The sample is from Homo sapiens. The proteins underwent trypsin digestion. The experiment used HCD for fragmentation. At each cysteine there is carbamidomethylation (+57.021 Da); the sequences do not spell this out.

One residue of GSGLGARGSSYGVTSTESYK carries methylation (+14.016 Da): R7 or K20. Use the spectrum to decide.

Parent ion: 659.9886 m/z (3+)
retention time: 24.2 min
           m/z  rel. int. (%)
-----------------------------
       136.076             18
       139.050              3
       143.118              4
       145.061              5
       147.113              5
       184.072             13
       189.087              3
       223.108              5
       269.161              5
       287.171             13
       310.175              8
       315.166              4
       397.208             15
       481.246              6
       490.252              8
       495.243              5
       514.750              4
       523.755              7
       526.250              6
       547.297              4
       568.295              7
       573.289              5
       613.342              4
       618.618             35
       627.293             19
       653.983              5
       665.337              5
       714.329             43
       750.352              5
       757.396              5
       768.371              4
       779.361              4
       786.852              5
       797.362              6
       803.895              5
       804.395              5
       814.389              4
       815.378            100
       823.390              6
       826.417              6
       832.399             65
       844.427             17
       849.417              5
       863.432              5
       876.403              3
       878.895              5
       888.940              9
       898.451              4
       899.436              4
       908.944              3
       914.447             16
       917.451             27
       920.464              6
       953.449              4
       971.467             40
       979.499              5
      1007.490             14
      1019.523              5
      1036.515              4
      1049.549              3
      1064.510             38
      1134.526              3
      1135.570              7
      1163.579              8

Supporting ion data: y6 at 714.329, y7 at 815.378 and y9 at 971.467. Fit: R7, not K20. The site is R7, that is, GSGLGAR(me)GSSYGVTSTESYK.

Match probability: 99%
Annotated peaks: 147.113 y1; 310.175 y2; 397.208 y3; 526.250 y4; 627.293 y5; 714.329 y6; 815.378 y7; 914.447 y8; 971.467 y9; 1134.526 y10; 768.371 y14²⁺; 803.895 y15²⁺; 832.399 y16²⁺; 888.940 y17²⁺; 917.451 y18²⁺; 145.061 b2; 315.166 b4; 613.342 b7; 757.396 b9; 844.427 b10; 1007.490 b11; 1064.510 b12; 1163.579 b13; 797.362 y7-H2O; 953.449 y9-H2O; 823.390 y16-H2O²⁺; 908.944 y18-NH3²⁺; 184.072 b3-H2O; 826.417 b10-H2O; 495.243 b11-H2O²⁺; 523.755 b12-H2O²⁺; 573.289 b13-H2O²⁺; 287.171 a4; 979.499 a11; 1036.515 a12; 653.983 p-H2O³⁺; 189.087 internal-TS; 136.076 imm(Y); 804.395 y15²⁺+i